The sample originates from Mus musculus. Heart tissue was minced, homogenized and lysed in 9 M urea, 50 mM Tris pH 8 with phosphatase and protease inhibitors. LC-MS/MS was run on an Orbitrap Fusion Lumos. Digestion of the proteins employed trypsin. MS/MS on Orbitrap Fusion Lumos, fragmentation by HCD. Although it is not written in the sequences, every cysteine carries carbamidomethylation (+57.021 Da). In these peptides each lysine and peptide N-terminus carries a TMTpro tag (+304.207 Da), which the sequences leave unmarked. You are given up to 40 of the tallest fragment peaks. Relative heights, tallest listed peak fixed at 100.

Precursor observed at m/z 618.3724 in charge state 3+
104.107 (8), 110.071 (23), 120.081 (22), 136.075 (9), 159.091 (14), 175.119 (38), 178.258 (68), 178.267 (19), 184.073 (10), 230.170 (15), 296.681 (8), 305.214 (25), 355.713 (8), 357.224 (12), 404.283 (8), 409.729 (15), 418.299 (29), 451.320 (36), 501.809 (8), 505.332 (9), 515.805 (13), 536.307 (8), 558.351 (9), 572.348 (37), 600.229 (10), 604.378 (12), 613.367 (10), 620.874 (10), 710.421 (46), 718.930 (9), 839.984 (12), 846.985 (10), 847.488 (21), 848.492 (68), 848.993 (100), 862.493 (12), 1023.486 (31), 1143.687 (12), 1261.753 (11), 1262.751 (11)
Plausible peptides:
1. MRPELVIPPVLER (99%)
Modifications: only the fixed ones
Elemental formula: C78[13C]7H146N20[15N]2O21S
Intensity explained: 31%
Backbone bonds with an ion: 7 of 12
Source protein: Proteasome activator complex subunit 4 (Psme4, Q5SSW2)
Location: 427-439
Labelled peaks:
175.119 y1
613.367 y5
710.421 y6
355.713 y6^2
1261.753 y11
296.681 b2^2
409.729 b4^2
515.805 b6^2
1143.687 b7
572.348 b7^2
620.874 b8^2
718.930 b10^2
536.307 internal PPVLE
305.214 intact tag
1262.751 y11 isotope